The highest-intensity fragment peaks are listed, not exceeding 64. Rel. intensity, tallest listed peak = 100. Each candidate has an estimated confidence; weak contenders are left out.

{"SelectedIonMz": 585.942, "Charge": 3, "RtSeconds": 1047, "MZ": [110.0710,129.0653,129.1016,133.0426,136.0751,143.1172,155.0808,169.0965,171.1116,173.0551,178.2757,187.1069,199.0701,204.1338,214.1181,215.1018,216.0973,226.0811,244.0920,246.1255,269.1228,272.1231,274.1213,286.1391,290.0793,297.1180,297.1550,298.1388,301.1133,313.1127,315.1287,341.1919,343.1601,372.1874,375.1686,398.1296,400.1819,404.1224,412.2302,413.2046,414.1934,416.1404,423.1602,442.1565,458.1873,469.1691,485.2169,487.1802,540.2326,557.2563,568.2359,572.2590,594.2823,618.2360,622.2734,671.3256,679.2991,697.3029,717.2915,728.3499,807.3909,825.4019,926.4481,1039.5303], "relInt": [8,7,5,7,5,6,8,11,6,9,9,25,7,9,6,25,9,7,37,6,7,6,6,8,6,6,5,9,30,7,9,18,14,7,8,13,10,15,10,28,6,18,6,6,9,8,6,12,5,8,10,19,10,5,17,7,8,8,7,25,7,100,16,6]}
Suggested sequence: VDVNEC(cam)LTPGVC(cam)AHGK (prob. 0.99)
PTMs: carbamidomethylation on C6 and carbamidomethylation on C12 | Calculated monoisotopic mass: 1754.8080 Da | Matched intensity: 63% | Backbone bonds with an ion: 11 of 15 | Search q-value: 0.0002 | Specificity: one end was not made by the enzyme
Annotation: 110.0710: imm. H; 129.1016: y1-H2O; 133.0426: imm. C(cam); 155.0808: internal PG; 187.1069: a2; 204.1338: y2; 214.1181: internal VN; 215.1018: b2; 216.0973: internal NE-CO; 226.0811: internal NE-H2O; 244.0920: internal NE; 246.1255: internal C(cam)L-CO; 274.1213: internal C(cam)L; 290.0793: internal EC(cam); 341.1919: y3; 343.1601: internal VNE; 375.1686: internal C(cam)LT; 404.1224: internal NEC(cam); 412.2302: y4; 413.2046: y8^2; 458.1873: internal DVNE; 485.2169: internal PGVC(cam)A; 540.2326: b5-NH3; 557.2563: b5; 572.2590: y5; 622.2734: internal PGVC(cam)AH; 671.3256: y6; 717.2915: b6; 728.3499: y7; 825.4019: y8; 926.4481: y9; 1039.5303: y10

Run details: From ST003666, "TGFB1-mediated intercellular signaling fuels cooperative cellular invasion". Organism: Homo sapiens. Experimental condition: material: conditioned medium; strain: follower subpopulation. Proteolysis: trypsin. Instrument and fragmentation method: Thermo Orbitrap Fusion Lumos Tribrid, HCD.